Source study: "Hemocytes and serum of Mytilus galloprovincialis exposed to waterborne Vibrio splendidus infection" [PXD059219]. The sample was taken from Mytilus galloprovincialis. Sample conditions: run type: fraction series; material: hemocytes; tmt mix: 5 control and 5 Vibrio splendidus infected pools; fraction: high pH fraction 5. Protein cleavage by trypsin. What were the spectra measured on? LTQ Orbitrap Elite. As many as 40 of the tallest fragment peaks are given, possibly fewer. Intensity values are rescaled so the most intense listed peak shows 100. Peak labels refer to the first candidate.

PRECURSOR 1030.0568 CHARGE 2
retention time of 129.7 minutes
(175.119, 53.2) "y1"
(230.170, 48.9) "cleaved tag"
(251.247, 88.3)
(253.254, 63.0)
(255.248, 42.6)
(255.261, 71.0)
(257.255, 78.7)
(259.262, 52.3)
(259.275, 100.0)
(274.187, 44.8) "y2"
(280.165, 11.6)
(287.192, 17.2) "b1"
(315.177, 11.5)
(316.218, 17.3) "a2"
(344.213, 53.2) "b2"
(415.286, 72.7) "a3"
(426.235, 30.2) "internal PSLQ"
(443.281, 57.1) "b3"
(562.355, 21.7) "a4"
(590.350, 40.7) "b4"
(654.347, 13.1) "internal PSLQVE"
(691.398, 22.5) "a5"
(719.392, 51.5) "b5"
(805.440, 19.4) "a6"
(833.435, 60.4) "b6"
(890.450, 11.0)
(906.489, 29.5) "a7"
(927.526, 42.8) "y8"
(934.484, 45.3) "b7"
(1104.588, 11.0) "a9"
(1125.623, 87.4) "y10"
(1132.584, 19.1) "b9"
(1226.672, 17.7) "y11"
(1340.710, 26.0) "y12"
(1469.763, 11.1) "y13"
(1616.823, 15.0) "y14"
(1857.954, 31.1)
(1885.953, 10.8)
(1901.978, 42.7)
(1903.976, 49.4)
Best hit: [TMT6plex]-GGVFENTPTPSLQVEVR
Conf.: 0.99
PTMs: a TMT 6/10/11-plex tag on the N-terminus; Molecular formula: C88[13C]4H148N23[15N]O29; Theoretical neutral mass: 2058.0949 Da; Bonds covered: 10 of 16; Organism: Mytilus galloprovincialis